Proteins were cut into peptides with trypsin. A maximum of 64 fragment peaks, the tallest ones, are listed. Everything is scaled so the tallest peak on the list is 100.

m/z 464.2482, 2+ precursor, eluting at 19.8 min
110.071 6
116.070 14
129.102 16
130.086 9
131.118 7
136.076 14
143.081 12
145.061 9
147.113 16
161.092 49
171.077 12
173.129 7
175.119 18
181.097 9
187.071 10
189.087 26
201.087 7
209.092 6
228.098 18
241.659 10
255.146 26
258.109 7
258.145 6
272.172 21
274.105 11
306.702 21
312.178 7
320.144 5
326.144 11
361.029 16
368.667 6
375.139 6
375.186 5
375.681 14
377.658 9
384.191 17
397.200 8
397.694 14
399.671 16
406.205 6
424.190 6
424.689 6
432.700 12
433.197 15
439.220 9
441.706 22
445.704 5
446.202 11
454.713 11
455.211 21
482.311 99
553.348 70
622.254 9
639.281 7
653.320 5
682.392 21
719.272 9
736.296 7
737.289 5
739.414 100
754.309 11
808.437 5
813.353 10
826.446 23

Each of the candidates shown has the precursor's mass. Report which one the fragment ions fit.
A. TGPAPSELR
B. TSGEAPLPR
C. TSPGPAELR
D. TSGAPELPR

Best fit: B
b and y ions matched: 2 for A, 9 for B, 4 for C and 6 for D.

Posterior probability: 99%
Fragment assignments: 175.119 -> y1 | 272.172 -> y2 | 482.311 -> y4 | 241.659 -> y4++ | 553.348 -> y5 | 682.392 -> y6 | 739.414 -> y7 | 826.446 -> y8 | 189.087 -> b2 | 255.146 -> y2-NH3 | 808.437 -> y8-H2O | 171.077 -> b2-H2O | 228.098 -> b3-H2O | 161.092 -> a2 | 145.061 -> int SG | 187.071 -> int GE | 201.087 -> int EA | 258.109 -> int GEA | 274.105 -> int SGE